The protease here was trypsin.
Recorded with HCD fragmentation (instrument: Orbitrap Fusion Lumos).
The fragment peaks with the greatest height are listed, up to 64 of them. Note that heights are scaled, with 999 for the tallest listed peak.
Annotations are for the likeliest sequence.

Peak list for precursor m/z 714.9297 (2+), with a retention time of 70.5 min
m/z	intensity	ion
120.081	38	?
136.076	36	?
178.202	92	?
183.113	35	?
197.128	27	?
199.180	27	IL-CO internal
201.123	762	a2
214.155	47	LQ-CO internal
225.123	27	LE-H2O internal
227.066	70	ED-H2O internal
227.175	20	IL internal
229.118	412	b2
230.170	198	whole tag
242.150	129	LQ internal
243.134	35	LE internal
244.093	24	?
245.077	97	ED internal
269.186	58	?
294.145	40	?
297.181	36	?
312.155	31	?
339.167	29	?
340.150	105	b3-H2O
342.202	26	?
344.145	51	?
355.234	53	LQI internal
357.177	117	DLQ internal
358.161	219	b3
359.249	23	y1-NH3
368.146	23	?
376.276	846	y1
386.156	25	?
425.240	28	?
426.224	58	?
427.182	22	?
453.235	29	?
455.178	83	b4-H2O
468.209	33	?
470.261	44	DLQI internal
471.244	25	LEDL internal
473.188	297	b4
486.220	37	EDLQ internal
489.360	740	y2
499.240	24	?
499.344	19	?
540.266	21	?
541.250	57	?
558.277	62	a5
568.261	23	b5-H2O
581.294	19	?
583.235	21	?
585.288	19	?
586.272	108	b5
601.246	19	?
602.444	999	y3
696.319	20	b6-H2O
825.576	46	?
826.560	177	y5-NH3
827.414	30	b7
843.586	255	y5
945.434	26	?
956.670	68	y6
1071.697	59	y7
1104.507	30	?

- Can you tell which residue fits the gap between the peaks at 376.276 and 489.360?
  Gap: 113.084 | Match: leucine or isoleucine (L/I) | Residue mass: 113.084

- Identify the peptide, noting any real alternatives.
  DLEDLQILIK(+229.16)
Conf.: high, 99%

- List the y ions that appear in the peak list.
  y1, y2, y3, y5, y6 and y7.

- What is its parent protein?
  Aconitate hydratase, mitochondrial (Aco2, Q99KI0), residues 578 to 587.

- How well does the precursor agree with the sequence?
  Since the calculated m/z is 714.9292, the error works out to +0.7 ppm.